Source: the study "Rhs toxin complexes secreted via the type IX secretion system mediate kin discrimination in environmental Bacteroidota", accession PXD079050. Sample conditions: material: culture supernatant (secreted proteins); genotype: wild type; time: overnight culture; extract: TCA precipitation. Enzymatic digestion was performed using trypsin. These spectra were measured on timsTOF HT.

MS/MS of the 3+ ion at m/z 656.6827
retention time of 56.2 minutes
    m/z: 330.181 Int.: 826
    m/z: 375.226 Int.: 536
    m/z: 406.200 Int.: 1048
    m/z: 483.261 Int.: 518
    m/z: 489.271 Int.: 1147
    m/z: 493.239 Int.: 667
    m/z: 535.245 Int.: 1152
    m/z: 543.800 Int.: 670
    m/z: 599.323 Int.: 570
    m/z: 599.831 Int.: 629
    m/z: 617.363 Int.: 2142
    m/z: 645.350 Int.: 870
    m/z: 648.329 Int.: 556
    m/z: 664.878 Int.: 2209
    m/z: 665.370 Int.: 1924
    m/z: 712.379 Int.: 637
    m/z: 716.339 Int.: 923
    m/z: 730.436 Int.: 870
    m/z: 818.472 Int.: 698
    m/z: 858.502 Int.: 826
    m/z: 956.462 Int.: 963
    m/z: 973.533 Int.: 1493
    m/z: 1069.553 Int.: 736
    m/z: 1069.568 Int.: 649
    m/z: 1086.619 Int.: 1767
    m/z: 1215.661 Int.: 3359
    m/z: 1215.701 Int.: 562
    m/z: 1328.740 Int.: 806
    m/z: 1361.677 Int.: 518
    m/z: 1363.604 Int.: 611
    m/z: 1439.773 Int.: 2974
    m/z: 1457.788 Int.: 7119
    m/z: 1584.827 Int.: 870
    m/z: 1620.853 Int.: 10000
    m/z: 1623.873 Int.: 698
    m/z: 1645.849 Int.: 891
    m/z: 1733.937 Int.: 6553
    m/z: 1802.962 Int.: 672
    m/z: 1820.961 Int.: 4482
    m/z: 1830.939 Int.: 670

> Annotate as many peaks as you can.
375.226  y3
489.271  y4
617.363  y5
858.502  y7
973.533  y8
1086.619  y9
1215.661  y10
1328.740  y11
664.878  y11 2+
1457.788  y12
1620.853  y13
1733.937  y14
1820.961  y15
599.323  y10-H2O 2+
1439.773  y12-H2O
1802.962  y15-H2O
330.181  b3-H2O
493.239  b4-H2O
406.200  int(LYE)
535.245  int(YELE)

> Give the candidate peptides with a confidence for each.
FSLYELELDQIKNDLK
ID confidence: 0.99
Next best: none